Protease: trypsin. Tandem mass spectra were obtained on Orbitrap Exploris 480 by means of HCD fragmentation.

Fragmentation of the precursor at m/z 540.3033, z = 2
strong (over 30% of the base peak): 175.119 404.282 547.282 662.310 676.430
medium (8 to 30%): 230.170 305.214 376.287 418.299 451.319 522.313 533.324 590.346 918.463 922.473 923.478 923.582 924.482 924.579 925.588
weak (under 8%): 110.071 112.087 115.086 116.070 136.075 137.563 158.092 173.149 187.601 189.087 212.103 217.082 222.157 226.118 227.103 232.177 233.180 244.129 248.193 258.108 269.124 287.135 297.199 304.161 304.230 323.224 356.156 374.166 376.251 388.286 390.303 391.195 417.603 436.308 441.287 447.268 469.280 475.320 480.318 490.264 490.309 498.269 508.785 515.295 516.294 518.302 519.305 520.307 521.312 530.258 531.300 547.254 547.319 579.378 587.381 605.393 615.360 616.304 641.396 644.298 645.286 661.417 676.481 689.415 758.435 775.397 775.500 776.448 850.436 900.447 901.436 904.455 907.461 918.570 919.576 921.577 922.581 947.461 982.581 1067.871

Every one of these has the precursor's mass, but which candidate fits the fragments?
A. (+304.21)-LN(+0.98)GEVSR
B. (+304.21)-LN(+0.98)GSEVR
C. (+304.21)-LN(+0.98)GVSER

Answer: C
b and y ion matches: 7 for A, 7 for B and 11 for C.

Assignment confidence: 99%
Ion assignments:
547.282,y5
175.119,y1
662.310,y6
305.214,whole tag
533.324,b2
590.346,b3
418.299,b1
374.166,y3-17
689.415,b4
158.092,y1-17
226.118,internal GVS-18
644.298,y6-18
287.135,y2-17
516.294,b2-17
530.258,y5-17
112.087,imm. R-17
776.448,b5
390.303,a1
758.435,b5-18
531.300,prec-18(2+)
661.417,a4
645.286,y6-17
304.161,y2
244.129,internal GVS
490.264,y4
391.195,y3